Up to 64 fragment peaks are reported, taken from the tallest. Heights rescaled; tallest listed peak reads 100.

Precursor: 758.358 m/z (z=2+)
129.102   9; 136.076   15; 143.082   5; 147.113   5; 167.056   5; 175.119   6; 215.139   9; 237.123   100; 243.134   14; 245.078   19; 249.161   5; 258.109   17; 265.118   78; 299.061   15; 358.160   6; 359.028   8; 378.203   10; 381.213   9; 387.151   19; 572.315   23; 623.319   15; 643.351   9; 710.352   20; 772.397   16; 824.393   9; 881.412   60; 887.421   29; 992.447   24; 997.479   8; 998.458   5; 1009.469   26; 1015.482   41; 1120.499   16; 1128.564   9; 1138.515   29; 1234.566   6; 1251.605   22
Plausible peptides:
#1 TYLEQGNSGGQSFK, probability 99%
Elemental formula: C65H98N18O24
Intensity explained: 69%
Bond coverage: 9 of 13
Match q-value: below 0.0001
Taxon: Solanum lycopersicum
Measured neutral mass: 1514.701 Da
Peak labels: 129.102 is y1-H2O; 136.076 is imm(Y); 147.113 is y1; 215.139 is internal LE-CO; 237.123 is a2; 243.134 is internal LE; 258.109 is internal EQ; 265.118 is b2; 378.203 is b3; 381.213 is y3; 623.319 is y6; 710.352 is y7; 824.393 is y8; 881.412 is y9; 992.447 is y10-NH3; 1009.469 is y10; 1120.499 is y11-H2O; 1138.515 is y11; 1234.566 is y12-NH3; 1251.605 is y12

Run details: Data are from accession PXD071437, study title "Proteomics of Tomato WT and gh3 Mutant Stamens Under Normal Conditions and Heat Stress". Biological source: Solanum lycopersicum. Recorded for this sample: strain: Micro-Tom; material: stamens from 10 mm floral buds. Protease for the digest: trypsin. Recorded on Q Exactive.